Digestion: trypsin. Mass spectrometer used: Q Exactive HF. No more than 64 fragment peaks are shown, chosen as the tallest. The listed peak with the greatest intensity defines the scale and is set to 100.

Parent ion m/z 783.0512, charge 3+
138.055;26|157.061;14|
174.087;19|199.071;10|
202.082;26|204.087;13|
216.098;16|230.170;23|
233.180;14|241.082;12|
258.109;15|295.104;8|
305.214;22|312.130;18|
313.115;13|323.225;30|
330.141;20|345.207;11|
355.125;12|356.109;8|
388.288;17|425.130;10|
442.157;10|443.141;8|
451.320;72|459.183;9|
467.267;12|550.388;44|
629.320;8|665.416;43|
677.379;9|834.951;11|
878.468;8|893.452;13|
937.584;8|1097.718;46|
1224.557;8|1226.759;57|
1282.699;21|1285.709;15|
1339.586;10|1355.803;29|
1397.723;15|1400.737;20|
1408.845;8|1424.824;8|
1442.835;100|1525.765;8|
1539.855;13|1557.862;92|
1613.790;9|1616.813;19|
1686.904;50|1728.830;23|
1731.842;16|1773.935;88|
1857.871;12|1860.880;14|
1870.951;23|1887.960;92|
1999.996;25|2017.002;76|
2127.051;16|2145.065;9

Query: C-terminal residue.
Lysine, i.e. K.

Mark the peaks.
y1+ at 451.320 | y2+ at 550.388 | y3+ at 665.416 | y4+ at 1097.718 | y5+ at 1226.759 | y6+ at 1355.803 | y7+ at 1442.835 | y8+ at 1557.862 | y9+ at 1686.904 | y10+ at 1773.935 | b2+ at 202.082 | b3+ at 330.141 | b4+ at 459.183 | y7-H2O+ at 1424.824 | y8-H2O+ at 1539.855 | y9-H2O++ at 834.951 | y10-H2O++ at 878.468 | y11-H2O+ at 1870.951 | y12-H2O+ at 1999.996 | b3-H2O+ at 312.130 | b3-NH3+ at 313.115 | b4-NH3+ at 442.157 | a2+ at 174.087 | SQ internal at 216.098 | QE internal at 258.109 | EK[+304.2071]D internal at 677.379 | intact tag at 305.214

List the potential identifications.
NSQEDSEDSEEK[+304.2071]DVK[+304.2071] (prob. 99%)

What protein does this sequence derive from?
Nuclear ubiquitous casein and cyclin-dependent kinase substrate 1 (Nucks1, Q9EPJ0), residues 53 to 67 (shared; other genes: 2).

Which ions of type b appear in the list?
b2, b3 and b4.

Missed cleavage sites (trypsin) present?
Total missed: 1 (after K12).